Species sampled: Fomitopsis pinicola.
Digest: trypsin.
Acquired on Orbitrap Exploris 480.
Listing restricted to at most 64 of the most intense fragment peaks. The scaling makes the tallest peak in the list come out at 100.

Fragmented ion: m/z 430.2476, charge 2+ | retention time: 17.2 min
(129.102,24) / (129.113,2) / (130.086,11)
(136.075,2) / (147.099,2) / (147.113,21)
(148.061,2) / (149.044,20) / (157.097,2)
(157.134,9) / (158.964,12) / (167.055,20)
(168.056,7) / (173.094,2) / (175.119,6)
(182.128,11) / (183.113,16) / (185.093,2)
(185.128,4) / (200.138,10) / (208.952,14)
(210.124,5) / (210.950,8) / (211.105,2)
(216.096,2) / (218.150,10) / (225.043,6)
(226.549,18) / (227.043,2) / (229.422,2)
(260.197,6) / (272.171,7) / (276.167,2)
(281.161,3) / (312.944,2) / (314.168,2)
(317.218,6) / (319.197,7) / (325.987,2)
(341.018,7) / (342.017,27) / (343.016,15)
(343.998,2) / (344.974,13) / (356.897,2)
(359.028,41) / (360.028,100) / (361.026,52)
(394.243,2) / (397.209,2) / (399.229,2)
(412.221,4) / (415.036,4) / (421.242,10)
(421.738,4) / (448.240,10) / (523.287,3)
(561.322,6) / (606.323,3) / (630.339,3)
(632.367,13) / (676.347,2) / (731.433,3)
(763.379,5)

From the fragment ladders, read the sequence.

The precursor ion at m/z 430.2476 carries charge 2+, so its neutral mass is 858.481 Da.

y ions in order from the C-terminus, measured from water plus a proton (19.018):
y1 147.113: +128.095 = K
y2 218.150: +71.037 = A
y3 319.197: +101.047 = T
y4 448.240: +129.043 = E
y5 561.322: +113.082 = L/I
y6 632.367: +71.045 = A
y7 731.433: +99.066 = V
Gap between the last y ion and the whole peptide (MH+): 128.05 = Q

This spectrum was matched to QVAIETAK, which has a computed mass of 858.481 Da. Telling L from I takes more than these masses.

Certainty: 99%
Interpreted peaks: 129.102 y1-H2O; 130.086 y1-NH3; 147.113 y1; 200.138 a2; 210.124 b2-H2O; 211.105 b2-NH3; 218.150 y2; 281.161 y5++; 319.197 y3; 394.243 b4-H2O; 421.242 p-H2O++; 421.738 p-NH3++; 448.240 y4; 523.287 b5-H2O; 561.322 y5; 632.367 y6; 731.433 y7